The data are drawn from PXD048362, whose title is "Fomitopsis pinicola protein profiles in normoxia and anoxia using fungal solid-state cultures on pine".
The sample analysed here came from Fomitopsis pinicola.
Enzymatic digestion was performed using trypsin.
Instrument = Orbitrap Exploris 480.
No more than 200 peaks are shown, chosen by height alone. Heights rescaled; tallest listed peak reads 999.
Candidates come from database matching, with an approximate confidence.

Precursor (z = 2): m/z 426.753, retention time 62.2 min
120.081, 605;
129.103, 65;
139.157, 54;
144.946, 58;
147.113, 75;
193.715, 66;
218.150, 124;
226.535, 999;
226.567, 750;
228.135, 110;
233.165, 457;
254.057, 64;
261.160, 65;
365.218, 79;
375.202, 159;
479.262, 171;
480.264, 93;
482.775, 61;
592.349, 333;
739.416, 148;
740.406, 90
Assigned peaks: y1+ +K 147.113, y2+ +A 218.150, y3+ +F 365.218, y4+ +N 479.262, y5+ +I 592.349, y6+ +F 739.416, b2+ +LF 261.160, y1-H2O+ 129.103, a2+ 233.165, IN internal 228.135, FIN internal 375.202, imm F 120.081, y4+ isotope 480.264
Candidates:
1. LFINFAK (very high)
Modifications: none
Chemical formula: C43H65N9O9
Theoretical neutral mass: 851.4905 Da
Matched intensity: 54%
Order not fixed by the main ion series: none